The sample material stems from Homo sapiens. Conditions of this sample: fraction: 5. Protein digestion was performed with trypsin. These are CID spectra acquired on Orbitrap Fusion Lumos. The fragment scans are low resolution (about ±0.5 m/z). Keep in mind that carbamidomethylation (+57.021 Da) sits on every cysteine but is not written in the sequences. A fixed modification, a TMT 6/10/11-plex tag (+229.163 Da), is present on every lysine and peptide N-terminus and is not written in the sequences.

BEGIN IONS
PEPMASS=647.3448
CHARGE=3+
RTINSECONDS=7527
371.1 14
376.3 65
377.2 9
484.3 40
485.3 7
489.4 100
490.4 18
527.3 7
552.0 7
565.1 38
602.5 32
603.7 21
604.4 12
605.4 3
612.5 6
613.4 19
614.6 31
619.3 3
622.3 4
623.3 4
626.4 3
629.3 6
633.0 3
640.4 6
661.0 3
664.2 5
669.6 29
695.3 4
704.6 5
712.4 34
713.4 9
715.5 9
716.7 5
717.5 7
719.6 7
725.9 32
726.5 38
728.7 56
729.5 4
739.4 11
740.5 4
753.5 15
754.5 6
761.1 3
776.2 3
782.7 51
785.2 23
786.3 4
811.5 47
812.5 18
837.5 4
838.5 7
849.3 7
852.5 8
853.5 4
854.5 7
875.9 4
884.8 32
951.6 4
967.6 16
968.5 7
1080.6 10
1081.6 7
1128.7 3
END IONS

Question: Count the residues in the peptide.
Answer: It contains 13 residues.

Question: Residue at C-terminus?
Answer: Residue: lysine (K).

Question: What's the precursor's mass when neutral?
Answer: Take the m/z, subtract 1.00728, multiply what remains by 3, and you get 1939.013 Da.

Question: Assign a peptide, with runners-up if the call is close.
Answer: FINMNGLMADPMK, high

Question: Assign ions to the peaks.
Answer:
376.3 → y1 +K
719.6 → y4 +DPM
725.9 → y11++
489.4 → y2-H2O
602.5 → b9-H2O++
782.7 → y12++ or b12++

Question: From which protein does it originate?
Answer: Nuclear receptor corepressor 2 (NCOR2, Q9Y618), residues 409 to 421.

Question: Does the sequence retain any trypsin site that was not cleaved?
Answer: None.

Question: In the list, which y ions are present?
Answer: y1, y4 and y11.

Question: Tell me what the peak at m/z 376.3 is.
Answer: Ion y1 is the peak at m/z 376.3: the last residue (K), charge 1+.